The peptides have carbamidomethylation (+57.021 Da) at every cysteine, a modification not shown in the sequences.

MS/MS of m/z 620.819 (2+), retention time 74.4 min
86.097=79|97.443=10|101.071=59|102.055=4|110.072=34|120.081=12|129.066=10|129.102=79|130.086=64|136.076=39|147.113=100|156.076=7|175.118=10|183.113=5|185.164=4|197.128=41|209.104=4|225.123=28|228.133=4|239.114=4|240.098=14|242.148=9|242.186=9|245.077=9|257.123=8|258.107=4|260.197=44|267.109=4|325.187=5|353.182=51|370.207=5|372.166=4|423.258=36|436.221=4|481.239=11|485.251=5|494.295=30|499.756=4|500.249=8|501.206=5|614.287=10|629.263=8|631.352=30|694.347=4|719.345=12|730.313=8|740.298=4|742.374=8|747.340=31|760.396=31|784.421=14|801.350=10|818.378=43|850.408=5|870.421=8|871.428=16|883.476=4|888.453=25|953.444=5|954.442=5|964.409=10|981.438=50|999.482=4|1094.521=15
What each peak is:
m/z 147.11: y1
m/z 260.20: y2
m/z 423.26: y3
m/z 494.30: y4
m/z 631.35: y5
m/z 760.40: y6
m/z 888.45: y7
m/z 225.12: b2
m/z 353.18: b3
m/z 481.24: b4
m/z 747.34: b6
m/z 818.38: b7
m/z 981.44: b8
m/z 1094.52: b9
m/z 129.10: y1-18
m/z 130.09: y1-17
m/z 242.19: y2-18
m/z 871.43: y7-17
m/z 436.22: y7-17^2
m/z 999.48: y8-17
m/z 499.76: y8-18^2
m/z 500.25: y8-17^2
m/z 730.31: b6-17
m/z 801.35: b7-17
m/z 964.41: b8-17
m/z 197.13: a2
m/z 325.19: a3
m/z 719.35: a6
m/z 953.44: a8
m/z 209.10: int(HA)
m/z 239.11: int(EH-28)
m/z 240.10: int(QE-18)
m/z 242.15: int(LQ)
m/z 257.12: int(QQ)
m/z 258.11: int(QE)
m/z 267.11: int(EH)
m/z 370.21: int(LQQ)
m/z 372.17: int(HAY)
m/z 485.25: int(HAYL)
m/z 501.21: int(EHAY)
m/z 86.10: Imm-L/I
m/z 101.07: Imm-Q
m/z 102.06: Imm-E
m/z 110.07: Imm-H
m/z 136.08: Imm-Y
m/z 954.44: a8 M+1
Candidate: [Gln->pyro-Glu]-QLQQEHAYLK, 99%
Monoisotopic mass: 1239.6248 Da | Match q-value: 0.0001 | Source protein: Misshapen-like kinase 1 (Mink1, Q9JM52) | Precursor neutral mass: 1239.623 Da

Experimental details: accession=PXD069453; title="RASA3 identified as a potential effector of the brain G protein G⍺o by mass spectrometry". The specimen is from Mus musculus. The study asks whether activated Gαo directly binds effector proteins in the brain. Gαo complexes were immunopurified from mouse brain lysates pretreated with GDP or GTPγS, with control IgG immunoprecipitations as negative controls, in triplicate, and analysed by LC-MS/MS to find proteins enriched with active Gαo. Whole brain lysate pretreated with GDP or GTPγS; anti-Gαo or control IgG crosslinked-bead IP; short SDS-PAGE gel plug, in-gel trypsin digestion; nanoACQUITY UPLC C18, Q Exactive Plus DDA HCD. Sample conditions: material: whole brain lysate immunoprecipitate; treatment: control IgG IP; extract: gel plug in-gel tryptic digest. Peptides were generated by digestion with trypsin. How were the spectra acquired? On Q Exactive Plus, using HCD.